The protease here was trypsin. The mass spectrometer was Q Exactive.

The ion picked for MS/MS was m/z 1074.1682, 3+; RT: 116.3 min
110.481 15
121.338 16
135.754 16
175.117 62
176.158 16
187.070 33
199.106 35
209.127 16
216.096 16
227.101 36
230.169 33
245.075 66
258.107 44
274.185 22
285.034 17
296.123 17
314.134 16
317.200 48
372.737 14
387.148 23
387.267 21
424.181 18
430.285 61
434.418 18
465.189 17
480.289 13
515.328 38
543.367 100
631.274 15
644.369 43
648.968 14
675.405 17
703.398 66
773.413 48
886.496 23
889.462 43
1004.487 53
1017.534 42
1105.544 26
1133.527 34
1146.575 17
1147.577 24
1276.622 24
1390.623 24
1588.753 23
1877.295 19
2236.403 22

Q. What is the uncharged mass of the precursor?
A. It comes to 3219.483 Da, via (m/z − 1.00728) × 3.

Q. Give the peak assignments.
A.
| m/z | ion |
|---|---|
| 175.12 | y1 +R |
| 274.19 | y2 +V |
| 387.27 | y3 +L |
| 515.33 | y4 +Q |
| 644.37 | y5 +E |
| 773.41 | y6 +E |
| 886.50 | y7 +L |
| 1017.53 | y8 +M |
| 1146.58 | y9 +E |
| 317.20 | b1 +[+229.1629]-S |
| 430.29 | b2 +L |
| 543.37 | b3 +L |
| 703.40 | b4 +C[+57.0215] |
| 889.46 | b6 +GE |
| 1004.49 | b7 +D |
| 1133.53 | b8 +E |
| 1390.62 | b11 +AAD |
| 675.41 | a4 |
| 187.07 | internal GE |
| 199.11 | internal PE-CO |
| 216.10 | internal SQ |
| 227.10 | internal PE |
| 245.08 | internal ED |
| 258.11 | internal QE |
| 296.12 | internal PES-H2O |
| 314.13 | internal PES |
| 387.15 | internal EEQ |
| 230.17 | intact tag |

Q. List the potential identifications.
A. [+229.1629]-SLLC[+57.0215]GEDEAADENPESQEMLEEQLVR
Probability correct: 99%